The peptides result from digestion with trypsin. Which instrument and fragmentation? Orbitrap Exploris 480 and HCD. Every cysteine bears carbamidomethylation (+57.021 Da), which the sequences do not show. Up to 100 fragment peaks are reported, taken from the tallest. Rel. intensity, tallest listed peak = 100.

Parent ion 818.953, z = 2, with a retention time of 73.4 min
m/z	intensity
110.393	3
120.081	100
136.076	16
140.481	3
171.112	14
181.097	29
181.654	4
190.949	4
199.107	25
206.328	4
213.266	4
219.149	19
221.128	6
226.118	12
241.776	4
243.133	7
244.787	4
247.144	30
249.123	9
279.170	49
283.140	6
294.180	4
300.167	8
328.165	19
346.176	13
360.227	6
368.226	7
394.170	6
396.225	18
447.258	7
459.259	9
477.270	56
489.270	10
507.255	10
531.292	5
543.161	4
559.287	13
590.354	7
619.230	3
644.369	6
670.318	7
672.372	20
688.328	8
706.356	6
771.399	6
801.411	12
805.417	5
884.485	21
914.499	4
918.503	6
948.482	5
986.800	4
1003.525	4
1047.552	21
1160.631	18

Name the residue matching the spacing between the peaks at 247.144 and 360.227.
The difference is 113.083, which corresponds to leucine or isoleucine (L/I), residue mass 113.084.

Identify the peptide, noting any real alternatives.
FVIEPQGLYLPTFL
Estimated probability: 0.99
Other possibilities: none close

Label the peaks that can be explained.
120.08 F immonium, 136.08 Y immonium, 171.11 internal GL, 181.10 internal PT-18, 199.11 internal PT, 219.15 a2, 221.13 internal TF-28, 226.12 internal PQ, 243.13 internal IE, 247.14 b2, 249.12 internal TF, 279.17 y2, 283.14 internal PQG, 328.17 internal PTF-18, 346.18 internal PTF, 360.23 b3, 396.23 internal PQGL, 447.26 internal GLYL, 459.26 y4-18, 477.27 y4, 489.27 b4, 559.29 internal PQGLY, 590.35 y5, 672.37 internal PQGLYL, 771.40 b7, 884.49 b8, 1047.55 b9, 1160.63 b10